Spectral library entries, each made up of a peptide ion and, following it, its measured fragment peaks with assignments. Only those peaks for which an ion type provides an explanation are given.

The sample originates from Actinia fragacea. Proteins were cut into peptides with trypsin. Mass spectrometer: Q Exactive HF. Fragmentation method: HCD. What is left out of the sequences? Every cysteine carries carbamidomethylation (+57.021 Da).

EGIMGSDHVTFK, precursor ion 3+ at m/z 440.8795
<pre>
120.0806(100) (imm F)
173.1279(73) (int VT-28)
445.7199(60) (y(8)(2+))
147.1124(52) (y(1))
129.1019(47) (y(1)-18)
130.0858(38) (y(1)-17)
104.0528(38) (imm M)
294.1804(23) (y(2))
110.0713(21) (imm H)
201.1227(19) (int VT)
890.4268(18) (y(8))
511.2388(16) (y(9)(2+))
417.2089(14) (y(7)(2+))
631.3542(12) (y(5))
169.0602(12) (b(2)-18)
436.7156(12) (y(8)-18(2+))
282.1440(12) (b(3)-18)
</pre>
P(correct): 99%

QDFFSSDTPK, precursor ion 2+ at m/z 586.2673
<pre>
120.0807(100) (imm F)
634.3025(42) (y(6))
244.1650(39) (y(2))
129.1021(23) (y(1)-18)
781.3701(22) (y(7))
244.0920(14) (b(2))
547.2711(13) (y(5))
345.2118(12) (y(3))
226.0816(12) (b(2)-18)
928.4344(12) (y(8))
147.1126(11) (y(1))
226.1541(10) (y(2)-18)
101.0711(8) (a(1))
227.0655(7) (b(2)-17)
577.2603(7) (prec-18(2+))
216.0974(7) (a(2))
809.3048(6) (b(7)-18)
130.0861(4) (y(1)-17)
1043.4739(4) (y(9))
374.1334(4) (b(3)-17)
373.1516(4) (b(3)-18)
199.1073(4) (int TP)
616.2924(4) (y(6)-18)
327.2042(4) (y(3)-18)
</pre>
P(correct): 99%